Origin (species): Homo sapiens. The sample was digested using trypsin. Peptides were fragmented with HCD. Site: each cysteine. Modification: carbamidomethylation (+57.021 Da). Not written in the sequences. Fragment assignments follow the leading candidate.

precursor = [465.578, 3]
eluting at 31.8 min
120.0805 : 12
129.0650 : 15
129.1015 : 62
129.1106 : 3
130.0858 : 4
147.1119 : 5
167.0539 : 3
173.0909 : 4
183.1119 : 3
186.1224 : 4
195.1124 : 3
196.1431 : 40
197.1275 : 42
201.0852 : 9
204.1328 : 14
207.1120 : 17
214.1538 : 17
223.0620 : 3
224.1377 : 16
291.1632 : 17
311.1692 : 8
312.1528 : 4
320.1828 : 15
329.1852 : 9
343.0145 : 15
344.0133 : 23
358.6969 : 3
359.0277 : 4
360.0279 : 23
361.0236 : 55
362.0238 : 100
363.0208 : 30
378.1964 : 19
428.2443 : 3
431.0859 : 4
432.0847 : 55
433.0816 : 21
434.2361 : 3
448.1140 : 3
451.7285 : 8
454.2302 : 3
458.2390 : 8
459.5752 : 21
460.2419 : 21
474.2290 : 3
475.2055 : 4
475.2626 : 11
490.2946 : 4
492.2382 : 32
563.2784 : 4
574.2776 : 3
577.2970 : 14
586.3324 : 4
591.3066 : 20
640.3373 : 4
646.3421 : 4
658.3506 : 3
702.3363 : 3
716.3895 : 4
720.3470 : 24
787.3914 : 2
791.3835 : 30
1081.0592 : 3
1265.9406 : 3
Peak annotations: 147.11 (y1), 204.13 (y2), 291.16 (y3), 378.20 (y4), 492.24 (y5), 591.31 (y6), 720.35 (y7), 791.38 (y8), 460.24 (y9++), 577.30 (y11++), 129.10 (y1-H2O), 130.09 (y1-NH3), 186.12 (y2-H2O), 474.23 (y5-H2O), 574.28 (y6-NH3), 702.34 (y7-H2O), 451.73 (y9-NH3++), 224.14 (b2-H2O), 311.17 (b3-H2O), 312.15 (b3-NH3), 458.24 (b4-H2O), 586.33 (b5-H2O), 658.35 (b6-NH3), 787.39 (b7-NH3), 214.15 (a2), 459.58 (precursor-H2O+++), 428.24 (int. KAEV), 434.24 (int. SFKA), 120.08 (immonium F)
Likeliest peptide: QISFKAEVNSSGK
Confidence in the match: 99%
Mods: none
Molecular formula: C60H99N17O21
Share of listed intensity explained: 41%
Source protein: Ubiquitin-conjugating enzyme E2 J1 (UBE2J1, Q9Y385)
Taxon: Homo sapiens